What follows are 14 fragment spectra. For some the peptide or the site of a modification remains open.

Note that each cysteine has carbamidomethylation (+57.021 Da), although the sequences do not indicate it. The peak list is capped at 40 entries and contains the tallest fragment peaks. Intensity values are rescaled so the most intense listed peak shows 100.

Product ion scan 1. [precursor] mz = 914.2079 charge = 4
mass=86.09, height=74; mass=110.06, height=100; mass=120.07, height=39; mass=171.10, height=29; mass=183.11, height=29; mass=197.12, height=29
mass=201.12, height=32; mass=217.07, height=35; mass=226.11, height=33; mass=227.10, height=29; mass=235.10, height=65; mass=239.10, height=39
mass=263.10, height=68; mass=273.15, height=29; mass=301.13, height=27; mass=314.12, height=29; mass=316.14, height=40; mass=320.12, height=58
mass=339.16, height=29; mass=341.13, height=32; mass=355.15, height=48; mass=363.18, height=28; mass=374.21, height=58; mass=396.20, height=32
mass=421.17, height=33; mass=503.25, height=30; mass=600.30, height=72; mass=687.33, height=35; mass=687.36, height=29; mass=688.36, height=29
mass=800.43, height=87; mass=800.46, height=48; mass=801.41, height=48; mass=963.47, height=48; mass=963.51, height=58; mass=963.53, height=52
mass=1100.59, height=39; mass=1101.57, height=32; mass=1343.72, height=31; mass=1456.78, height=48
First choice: VTDFGIAT[+79.9663]ALSSTTITHTNSVLGSVHYLSPEQAR 10%; alternatively VTDFGIATALS[+79.9663]STTITHTNSVLGSVHYLSPEQAR 10%; alternatively VTDFGIATALSS[+79.9663]TTITHTNSVLGSVHYLSPEQAR 10%; alternatively VTDFGIATALSST[+79.9663]TITHTNSVLGSVHYLSPEQAR 5%
Positional isomers that this scan does not fully resolve.
Ions assigned for the first candidate:
374.21,y3
503.25,y4
600.30,y5
687.33,y6
800.43,y7
963.47,y8
201.12,b2
316.14,b3
183.11,b2-18

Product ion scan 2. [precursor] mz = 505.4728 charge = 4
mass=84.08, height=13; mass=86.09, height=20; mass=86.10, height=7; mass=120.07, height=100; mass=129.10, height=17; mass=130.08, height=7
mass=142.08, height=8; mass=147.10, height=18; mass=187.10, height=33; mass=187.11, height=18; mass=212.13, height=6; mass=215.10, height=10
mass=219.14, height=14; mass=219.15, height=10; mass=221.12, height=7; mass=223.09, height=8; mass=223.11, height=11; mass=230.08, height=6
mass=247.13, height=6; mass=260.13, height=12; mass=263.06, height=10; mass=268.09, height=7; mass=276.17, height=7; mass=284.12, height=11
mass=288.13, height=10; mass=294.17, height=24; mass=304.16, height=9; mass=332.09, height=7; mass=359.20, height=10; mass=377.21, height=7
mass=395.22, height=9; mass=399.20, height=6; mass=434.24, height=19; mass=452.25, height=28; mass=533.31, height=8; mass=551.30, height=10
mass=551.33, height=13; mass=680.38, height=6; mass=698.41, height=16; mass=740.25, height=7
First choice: DVS[+79.9663]YM[+15.9949]DSTGLGVFVGTFK 25%; alternatively DVSY[+79.9663]M[+15.9949]DSTGLGVFVGTFK 15%; alternatively DVSYM[+15.9949]DS[+79.9663]TGLGVFVGTFK 10%; alternatively DVSYM[+15.9949]DST[+79.9663]GLGVFVGTFK 10%
Positional isomers that this scan does not fully resolve.
Ions assigned for the first candidate:
395.22,y3
452.25,y4
551.33,y5
276.17,y5(2+)
434.24,y4-18
533.31,y5-18
680.38,y6-18
284.12,b3-98
187.11,a2
86.10,imm. L/I

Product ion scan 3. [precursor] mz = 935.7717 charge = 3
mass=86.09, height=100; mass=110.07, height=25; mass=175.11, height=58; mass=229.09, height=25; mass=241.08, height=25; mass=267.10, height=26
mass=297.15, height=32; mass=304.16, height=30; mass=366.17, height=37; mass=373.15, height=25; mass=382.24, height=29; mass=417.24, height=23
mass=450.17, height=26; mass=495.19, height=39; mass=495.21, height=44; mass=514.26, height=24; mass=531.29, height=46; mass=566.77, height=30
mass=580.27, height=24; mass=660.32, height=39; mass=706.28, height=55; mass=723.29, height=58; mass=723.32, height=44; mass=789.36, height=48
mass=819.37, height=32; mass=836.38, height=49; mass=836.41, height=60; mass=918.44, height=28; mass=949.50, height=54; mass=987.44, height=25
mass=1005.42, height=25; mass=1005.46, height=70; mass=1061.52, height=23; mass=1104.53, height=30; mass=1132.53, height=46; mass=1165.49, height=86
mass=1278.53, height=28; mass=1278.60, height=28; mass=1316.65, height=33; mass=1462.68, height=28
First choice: NNEHLDILS[+79.9663]NIAIICSEEENIER 99%
Modifications: phosphorylation on S9; Monoisotopic mass: 2804.2688 Da; Precursor error: +8.7 ppm; Species: Bacillus subtilis; Stretches of unproven order: N1-H4, L5-I7, L8-I11, A12-E18, N20-I21, E22-R23
Ions assigned:
304.16,y2
531.29,y4
660.32,y5
1462.68,y12
495.19,b4
836.38,b7
514.26,y4-17
987.44,y8-18
723.32,y12-17(2+)
706.28,b6-17
819.37,b7-17
1132.53,b10-98
566.77,b10-98(2+)
1316.65,b12-98
495.21,int EHLD

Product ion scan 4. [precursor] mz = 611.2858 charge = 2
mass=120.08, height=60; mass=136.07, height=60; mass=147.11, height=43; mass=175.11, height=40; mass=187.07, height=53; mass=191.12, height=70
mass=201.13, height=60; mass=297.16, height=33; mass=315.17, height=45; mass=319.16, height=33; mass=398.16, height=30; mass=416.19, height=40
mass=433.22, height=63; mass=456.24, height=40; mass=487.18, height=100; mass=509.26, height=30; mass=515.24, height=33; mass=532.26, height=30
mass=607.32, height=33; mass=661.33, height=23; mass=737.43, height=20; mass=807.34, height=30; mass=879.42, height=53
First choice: DAGVAFEVNGDK 70%
Ions assigned:
147.11,y1
319.16,y3
532.26,y5
879.42,y8
187.07,b2
515.24,y5-17
509.26,y10-18(2+)
120.08,imm. F

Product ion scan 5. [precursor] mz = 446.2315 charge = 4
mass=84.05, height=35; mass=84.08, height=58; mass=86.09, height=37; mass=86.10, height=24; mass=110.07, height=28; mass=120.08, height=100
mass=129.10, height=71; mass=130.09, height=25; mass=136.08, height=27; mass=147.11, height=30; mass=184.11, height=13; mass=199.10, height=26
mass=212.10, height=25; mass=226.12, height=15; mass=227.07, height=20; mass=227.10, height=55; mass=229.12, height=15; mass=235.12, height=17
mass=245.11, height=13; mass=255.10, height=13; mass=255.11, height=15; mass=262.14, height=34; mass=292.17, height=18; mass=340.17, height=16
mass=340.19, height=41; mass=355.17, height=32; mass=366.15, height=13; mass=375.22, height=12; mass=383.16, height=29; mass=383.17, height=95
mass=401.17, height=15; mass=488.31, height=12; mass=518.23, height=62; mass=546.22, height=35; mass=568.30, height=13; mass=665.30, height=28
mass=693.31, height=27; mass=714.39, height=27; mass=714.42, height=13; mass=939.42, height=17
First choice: EDRYFQTKPELLDK 90%
Modifications: none; Monoisotopic mass: 1780.8996 Da; Precursor error: -1.5 ppm; Species: Bacillus subtilis; Stretches of unproven order: E1-R3, Y4-K8, P9-E10
Ions assigned:
147.11,y1
262.14,y2
375.22,y3
488.31,y4
714.39,y6
401.17,b3
129.10,y1-18
130.09,y1-17
245.11,y2-17
227.07,b2-18
383.17,b3-18
546.22,b4-18
693.31,b5-18
199.10,int PE-28
227.10,int PE
86.09,imm. L/I
120.08,imm. F
136.08,imm. Y

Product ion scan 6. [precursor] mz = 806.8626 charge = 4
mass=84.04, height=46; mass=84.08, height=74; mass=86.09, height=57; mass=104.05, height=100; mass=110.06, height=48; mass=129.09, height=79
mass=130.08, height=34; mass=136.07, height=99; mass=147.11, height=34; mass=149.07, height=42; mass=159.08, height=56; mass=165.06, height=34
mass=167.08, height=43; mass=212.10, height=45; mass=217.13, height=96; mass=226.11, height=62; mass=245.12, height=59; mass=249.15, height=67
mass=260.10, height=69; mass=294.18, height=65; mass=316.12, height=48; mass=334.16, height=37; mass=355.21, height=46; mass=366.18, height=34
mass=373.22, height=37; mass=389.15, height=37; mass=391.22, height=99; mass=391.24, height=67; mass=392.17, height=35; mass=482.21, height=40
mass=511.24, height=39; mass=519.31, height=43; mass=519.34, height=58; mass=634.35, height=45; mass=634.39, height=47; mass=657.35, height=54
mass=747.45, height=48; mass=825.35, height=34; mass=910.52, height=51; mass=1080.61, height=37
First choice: not identified

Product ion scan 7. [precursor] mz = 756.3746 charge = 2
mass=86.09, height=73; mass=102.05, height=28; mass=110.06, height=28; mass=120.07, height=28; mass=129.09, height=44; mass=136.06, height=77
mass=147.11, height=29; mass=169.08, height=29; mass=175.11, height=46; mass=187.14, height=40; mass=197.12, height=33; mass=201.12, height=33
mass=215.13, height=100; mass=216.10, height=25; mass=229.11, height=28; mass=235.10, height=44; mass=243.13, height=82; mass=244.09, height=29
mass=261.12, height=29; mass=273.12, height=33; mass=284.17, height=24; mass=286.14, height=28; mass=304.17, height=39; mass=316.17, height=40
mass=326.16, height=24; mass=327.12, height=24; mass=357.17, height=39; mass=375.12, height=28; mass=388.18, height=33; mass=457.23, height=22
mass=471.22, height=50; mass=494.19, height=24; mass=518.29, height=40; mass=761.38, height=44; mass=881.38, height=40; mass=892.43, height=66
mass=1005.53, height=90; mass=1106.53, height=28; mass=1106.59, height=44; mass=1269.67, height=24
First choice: EIYTLMNELTER 90%
Modifications: none; Monoisotopic mass: 1510.7337 Da; Precursor error: +0.6 ppm; Species: Bacillus subtilis; Stretches of unproven order: E1-Y3, T4-L5, N7-E8, L9-R12
Ions assigned:
518.29,y4
761.38,y6
892.43,y7
1106.53,y9
388.18,b3-18

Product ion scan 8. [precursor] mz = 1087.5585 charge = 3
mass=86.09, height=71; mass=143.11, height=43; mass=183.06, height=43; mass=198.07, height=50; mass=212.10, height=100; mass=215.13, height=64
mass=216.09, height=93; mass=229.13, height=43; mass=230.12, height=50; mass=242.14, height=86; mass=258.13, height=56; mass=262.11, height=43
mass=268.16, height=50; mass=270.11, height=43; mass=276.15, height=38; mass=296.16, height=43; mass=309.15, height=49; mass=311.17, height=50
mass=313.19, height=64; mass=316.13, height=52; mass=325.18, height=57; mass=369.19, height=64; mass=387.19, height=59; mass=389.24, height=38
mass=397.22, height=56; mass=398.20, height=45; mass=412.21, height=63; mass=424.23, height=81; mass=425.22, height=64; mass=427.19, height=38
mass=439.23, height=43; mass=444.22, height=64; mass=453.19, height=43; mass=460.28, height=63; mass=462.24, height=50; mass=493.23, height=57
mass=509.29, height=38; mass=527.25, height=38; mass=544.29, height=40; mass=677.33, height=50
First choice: unidentified

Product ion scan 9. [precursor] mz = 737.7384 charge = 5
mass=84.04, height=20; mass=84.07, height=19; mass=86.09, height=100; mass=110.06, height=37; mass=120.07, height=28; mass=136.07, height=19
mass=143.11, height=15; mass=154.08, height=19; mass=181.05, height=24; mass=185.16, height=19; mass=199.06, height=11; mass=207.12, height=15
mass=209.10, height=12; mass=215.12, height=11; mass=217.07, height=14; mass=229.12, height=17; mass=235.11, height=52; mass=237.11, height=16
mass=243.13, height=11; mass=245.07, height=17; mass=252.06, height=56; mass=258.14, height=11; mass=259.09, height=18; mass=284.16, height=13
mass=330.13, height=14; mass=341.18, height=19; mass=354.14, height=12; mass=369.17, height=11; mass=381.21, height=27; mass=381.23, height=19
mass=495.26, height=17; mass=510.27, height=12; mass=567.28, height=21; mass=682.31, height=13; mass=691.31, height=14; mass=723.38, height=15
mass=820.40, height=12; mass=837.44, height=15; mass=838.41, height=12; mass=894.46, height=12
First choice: no peptide assigned

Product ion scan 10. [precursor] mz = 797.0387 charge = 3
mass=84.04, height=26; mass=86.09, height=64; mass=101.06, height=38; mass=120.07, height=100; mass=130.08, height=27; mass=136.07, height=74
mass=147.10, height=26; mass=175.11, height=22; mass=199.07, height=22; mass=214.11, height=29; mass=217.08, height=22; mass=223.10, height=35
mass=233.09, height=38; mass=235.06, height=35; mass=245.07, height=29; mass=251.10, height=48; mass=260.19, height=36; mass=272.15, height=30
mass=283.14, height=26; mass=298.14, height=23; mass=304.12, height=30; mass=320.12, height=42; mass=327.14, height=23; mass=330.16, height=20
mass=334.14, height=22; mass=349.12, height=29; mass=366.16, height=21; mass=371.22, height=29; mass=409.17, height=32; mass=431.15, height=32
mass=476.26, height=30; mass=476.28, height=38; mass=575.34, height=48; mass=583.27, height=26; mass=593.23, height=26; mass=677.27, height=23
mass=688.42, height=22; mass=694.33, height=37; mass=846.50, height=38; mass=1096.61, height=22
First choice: VNSM[+15.9949]YYDEFQSYSAIVSELK 60%
Ions assigned:
476.28,y4
575.34,y5
688.42,y6
846.50,y8
283.14,b3-18
593.23,b5-18

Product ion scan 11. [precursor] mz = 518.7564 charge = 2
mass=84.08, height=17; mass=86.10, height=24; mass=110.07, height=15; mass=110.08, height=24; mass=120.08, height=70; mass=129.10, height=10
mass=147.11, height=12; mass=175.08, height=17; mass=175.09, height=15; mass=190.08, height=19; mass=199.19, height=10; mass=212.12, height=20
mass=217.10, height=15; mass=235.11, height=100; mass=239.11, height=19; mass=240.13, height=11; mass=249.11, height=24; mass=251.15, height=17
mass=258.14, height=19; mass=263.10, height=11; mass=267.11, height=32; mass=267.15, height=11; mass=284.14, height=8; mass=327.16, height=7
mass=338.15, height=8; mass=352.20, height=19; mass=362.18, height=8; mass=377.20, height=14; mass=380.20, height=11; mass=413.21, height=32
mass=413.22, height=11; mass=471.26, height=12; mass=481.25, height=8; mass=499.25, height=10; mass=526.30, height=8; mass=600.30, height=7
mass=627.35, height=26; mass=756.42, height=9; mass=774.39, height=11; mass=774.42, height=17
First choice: DFFTLHEK 80%
Ions assigned:
147.11,y1
413.21,y3
526.30,y4
627.35,y5
774.42,y6
263.10,b2
258.14,y2-18
235.11,a2
239.11,int HE-28
251.15,int LH
267.11,int HE
84.08,imm. K-17
86.10,imm. L/I
120.08,imm. F

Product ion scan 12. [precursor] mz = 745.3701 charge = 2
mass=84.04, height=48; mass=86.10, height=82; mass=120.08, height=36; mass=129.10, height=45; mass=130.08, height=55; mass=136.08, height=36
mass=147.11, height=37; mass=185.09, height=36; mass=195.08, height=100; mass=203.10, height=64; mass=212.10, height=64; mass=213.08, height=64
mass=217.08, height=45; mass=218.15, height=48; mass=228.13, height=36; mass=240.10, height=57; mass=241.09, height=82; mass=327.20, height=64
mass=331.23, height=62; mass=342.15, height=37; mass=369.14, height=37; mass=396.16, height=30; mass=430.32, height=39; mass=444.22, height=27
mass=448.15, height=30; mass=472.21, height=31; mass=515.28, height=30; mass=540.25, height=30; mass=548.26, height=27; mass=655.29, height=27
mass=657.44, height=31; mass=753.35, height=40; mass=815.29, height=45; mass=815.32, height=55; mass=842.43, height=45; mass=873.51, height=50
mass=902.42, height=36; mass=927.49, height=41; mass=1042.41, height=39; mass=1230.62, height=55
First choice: QEETETDLNVLAK 80%
Ions assigned:
147.11,y1
218.15,y2
331.23,y3
657.44,y6
873.51,y8
129.10,y1-18
130.08,y1-17
240.10,b2-18
241.09,b2-17
369.14,b3-18
815.32,b7-18
1042.41,b9-18
327.20,int LNV
84.04,imm. E-18
86.10,imm. L/I

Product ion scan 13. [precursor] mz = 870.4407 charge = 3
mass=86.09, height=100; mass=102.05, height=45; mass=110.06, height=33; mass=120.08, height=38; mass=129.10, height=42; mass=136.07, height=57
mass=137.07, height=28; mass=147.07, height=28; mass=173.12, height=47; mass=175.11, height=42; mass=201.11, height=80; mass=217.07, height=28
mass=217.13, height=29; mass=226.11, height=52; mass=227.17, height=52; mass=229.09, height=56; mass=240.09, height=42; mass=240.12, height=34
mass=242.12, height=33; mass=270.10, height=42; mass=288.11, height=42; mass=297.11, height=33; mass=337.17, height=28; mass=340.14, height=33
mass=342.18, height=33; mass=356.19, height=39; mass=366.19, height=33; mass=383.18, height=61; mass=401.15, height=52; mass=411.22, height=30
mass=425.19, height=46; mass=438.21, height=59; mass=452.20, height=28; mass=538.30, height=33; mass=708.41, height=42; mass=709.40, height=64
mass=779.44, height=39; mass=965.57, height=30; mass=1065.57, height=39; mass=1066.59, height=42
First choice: no confident match

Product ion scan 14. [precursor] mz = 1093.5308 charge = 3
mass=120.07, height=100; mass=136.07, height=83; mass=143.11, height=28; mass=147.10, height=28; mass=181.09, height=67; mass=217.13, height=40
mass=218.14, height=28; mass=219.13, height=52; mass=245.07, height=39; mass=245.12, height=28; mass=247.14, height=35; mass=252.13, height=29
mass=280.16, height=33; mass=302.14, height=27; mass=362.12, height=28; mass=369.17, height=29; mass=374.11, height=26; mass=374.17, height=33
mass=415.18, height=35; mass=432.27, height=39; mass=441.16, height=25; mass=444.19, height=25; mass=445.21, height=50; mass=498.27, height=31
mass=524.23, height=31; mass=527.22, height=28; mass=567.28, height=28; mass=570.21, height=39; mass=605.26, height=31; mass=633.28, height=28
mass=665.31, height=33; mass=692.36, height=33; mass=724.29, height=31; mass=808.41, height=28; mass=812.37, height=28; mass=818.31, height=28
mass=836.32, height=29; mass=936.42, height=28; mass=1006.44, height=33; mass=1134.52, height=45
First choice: AVTGGSCPFEAGYFVAPTVFANVEDEMTIAK 50%
Ions assigned:
432.27,y4
692.36,y6
936.42,y8
633.28,b7
1006.44,b10

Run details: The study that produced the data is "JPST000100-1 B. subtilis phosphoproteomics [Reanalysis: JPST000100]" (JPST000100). Taxon: Bacillus subtilis. Recorded for this sample: extract: phosphopeptide enrichment. Digestion enzyme: trypsin. Instrument = TripleTOF 5600.